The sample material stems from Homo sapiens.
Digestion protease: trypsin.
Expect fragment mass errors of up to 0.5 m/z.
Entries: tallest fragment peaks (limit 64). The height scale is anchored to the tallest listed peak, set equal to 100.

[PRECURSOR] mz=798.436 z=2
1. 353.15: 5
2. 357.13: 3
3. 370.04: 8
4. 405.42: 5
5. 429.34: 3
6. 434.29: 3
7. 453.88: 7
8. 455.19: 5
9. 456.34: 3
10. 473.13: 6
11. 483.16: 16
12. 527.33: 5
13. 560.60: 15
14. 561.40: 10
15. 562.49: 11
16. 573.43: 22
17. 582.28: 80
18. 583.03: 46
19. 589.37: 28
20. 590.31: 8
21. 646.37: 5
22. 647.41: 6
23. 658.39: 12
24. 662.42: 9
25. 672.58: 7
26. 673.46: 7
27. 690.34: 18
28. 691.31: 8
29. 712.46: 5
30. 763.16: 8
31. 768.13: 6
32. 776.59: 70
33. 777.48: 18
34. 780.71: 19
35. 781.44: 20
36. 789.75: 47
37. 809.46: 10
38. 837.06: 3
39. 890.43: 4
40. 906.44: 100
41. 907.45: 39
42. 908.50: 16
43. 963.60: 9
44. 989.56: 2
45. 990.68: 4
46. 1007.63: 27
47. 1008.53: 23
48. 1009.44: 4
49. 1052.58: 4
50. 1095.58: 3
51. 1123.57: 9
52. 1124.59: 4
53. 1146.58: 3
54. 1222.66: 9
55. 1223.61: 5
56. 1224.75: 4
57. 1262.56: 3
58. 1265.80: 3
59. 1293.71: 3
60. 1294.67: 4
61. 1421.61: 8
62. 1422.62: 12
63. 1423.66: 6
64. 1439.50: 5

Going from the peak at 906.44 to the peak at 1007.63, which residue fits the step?
For a gap of 101.19, the match is threonine (T), with residue mass 101.05.

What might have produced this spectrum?
- AFVDRTPPPAAVAQR 99%

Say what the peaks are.
ion	m/z
y4	473.13
y7	712.46
y8	809.46
y8²⁺	405.42
y9	906.44
y9²⁺	453.88
y10	1007.63
y11²⁺	582.28
y14²⁺	763.16
b5	589.37
b6	690.34
b10	1052.58
b11	1123.57
b11²⁺	562.49
b12	1222.66
b13	1293.71
b14	1421.61
y4-H2O	455.19
y5-NH3	527.33
y10-H2O	989.56
y11-NH3	1146.58
y11-H2O²⁺	573.43
b6-NH3	673.46
b9-H2O	963.60
a6	662.42
a11	1095.58
precursor-H2O²⁺	789.75
b5+i	590.31
b6+i	691.31
y9+i	907.45
b11+i	1124.59
b12+i	1223.61

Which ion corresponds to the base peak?
The peak at m/z 906.44 belongs to y9, i.e. the last 9 residues (PPPAAVAQR), charge 1+.

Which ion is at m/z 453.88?
The peak at m/z 453.88 is y9²⁺: the last 9 residues (PPPAAVAQR), charge 2+.